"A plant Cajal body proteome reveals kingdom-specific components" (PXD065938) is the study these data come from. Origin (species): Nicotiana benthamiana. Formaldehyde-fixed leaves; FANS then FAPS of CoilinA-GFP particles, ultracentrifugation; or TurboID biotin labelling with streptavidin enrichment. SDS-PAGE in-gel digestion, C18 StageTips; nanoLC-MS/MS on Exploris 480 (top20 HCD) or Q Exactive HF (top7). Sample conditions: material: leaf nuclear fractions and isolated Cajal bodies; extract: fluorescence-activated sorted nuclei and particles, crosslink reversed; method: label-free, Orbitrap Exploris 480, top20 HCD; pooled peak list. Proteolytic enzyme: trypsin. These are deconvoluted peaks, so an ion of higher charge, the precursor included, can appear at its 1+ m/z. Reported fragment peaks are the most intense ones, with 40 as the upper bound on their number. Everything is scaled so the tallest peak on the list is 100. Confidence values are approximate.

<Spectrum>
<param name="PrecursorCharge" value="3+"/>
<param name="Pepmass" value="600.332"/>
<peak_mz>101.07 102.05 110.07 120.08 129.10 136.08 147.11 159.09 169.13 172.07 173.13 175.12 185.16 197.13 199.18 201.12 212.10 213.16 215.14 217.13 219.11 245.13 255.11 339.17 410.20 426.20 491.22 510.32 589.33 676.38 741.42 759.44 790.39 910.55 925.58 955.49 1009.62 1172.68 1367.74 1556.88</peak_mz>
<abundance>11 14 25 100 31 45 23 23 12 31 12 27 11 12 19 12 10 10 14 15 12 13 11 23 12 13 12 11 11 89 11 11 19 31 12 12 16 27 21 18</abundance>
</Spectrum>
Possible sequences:
- GNAPSSIYVSSLLHVVR [90%]
Intensity explained: 27%; Neutral mass: 1797.974 Da
Labelled peaks:
* 110.07 = imm H
* 136.08 = imm Y
* 172.07 = b2
* 175.12 = y1
* 510.32 = y4
* 910.55 = y8
* 1009.62 = y9
* 1172.68 = y10
* 1556.88 = y14